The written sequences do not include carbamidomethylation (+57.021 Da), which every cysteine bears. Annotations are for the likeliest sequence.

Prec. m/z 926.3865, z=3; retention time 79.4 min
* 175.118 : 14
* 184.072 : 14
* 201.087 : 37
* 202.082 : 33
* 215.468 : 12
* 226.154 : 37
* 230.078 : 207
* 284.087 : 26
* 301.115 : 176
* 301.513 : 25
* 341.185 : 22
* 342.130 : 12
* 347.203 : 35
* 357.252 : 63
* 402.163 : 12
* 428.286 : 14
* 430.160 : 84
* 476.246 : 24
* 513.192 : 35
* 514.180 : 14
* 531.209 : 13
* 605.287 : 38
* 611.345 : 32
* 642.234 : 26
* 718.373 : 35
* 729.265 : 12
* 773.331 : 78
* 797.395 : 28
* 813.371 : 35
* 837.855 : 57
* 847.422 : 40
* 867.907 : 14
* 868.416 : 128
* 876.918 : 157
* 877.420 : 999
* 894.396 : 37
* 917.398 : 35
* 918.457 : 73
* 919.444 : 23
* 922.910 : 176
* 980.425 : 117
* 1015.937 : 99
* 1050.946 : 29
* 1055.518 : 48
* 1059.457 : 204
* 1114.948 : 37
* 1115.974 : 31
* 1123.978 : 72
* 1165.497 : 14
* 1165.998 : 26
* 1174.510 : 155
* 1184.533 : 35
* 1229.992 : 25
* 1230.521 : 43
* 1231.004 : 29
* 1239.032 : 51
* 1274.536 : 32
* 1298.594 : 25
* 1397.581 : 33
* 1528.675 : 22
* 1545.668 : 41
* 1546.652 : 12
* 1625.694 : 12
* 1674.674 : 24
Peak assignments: 175.12 (y1), 201.09 (int. AE), 202.08 (a2), 230.08 (b2), 284.09 (b3-NH3), 301.12 (b3), 347.20 (y3), 402.16 (a4), 430.16 (b4), 476.25 (y4), 513.19 (b5-H2O), 514.18 (b5-NH3), 531.21 (b5), 605.29 (y5), 642.23 (b6-H2O), 718.37 (y6), 729.27 (b7-H2O), 773.33 (y13²⁺), 837.86 (y14²⁺), 847.42 (y7), 894.40 (y15²⁺), 918.46 (y8), 922.91 (y16²⁺), 980.43 (y17²⁺), 1015.94 (y18²⁺), 1050.95 (y19-NH3²⁺), 1055.52 (y9), 1059.46 (y19²⁺), 1123.98 (y20²⁺), 1165.50 (y21-H2O²⁺), 1166.00 (y21-NH3²⁺), 1174.51 (y21²⁺), 1184.53 (y10), 1230.52 (y22-NH3²⁺), 1239.03 (y22²⁺), 1274.54 (y23²⁺), 1298.59 (y11), 1545.67 (y13), 1674.67 (y14)
Match: NDAETESAN[+0.9840]GLESCNEHAEIEEATR
Confidence: high
Molecular formula: C108H169N33O51S
Precursor error: +0.4 ppm
Explained intensity: 55%
Cleavages seen: 21 of 24
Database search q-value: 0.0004
Source protein: SR-related CTD associated factor 11 (SCAF11, A0A8V0YU33)
Measured neutral mass: 2776.138 Da

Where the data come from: Conditions of this sample: organism: Gallus gallus; fraction: high-pH fraction 7. Proteolysis was carried out with trypsin. The measurements used Q Exactive as the mass spectrometer and HCD for fragmentation.